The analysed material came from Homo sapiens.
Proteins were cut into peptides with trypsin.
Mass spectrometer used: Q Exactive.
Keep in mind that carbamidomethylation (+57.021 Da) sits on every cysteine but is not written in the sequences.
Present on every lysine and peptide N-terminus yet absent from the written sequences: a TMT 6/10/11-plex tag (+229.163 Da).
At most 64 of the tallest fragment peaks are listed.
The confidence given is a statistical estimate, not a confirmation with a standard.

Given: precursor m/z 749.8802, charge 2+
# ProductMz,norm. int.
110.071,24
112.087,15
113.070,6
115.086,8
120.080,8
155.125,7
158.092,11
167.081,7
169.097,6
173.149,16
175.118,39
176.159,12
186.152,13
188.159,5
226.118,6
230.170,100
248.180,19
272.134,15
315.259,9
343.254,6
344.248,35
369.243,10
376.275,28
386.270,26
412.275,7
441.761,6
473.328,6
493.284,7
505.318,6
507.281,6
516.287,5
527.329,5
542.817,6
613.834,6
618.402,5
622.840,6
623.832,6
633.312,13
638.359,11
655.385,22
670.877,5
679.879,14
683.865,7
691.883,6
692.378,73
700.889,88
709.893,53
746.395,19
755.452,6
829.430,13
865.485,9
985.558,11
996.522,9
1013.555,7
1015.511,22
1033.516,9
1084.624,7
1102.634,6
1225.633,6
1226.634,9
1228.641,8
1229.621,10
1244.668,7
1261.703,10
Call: RWT(+79.97)LGGMVNR (very strong, 99%)
Molecular formula: C59[13C]4H105N19[15N]O18PS | Calculated monoisotopic mass: 1497.7479 Da | Error: -1.3 ppm | Explained intensity: 42% | Bonds covered: 4 of 9 | Organism: Homo sapiens | Neutral mass: 1497.746 Da | Residues the ladder does not order: W2-T3, G5-N9
Fragment assignments: 112.087 imm R-NH3, 158.092 y1-NH3, 175.118 y1, 230.170 tag ion, 272.134 y2-NH3, 386.270 b1, 441.761 b6-H3PO4++, 507.281 b7-H3PO4++, 613.834 b9-H3PO4++, 633.312 y6, 655.385 b3-H3PO4, 700.889 precursor-H3PO4++, 746.395 y7, 829.430 y8-H3PO4, 1013.555 b7-H3PO4, 1015.511 y9-H3PO4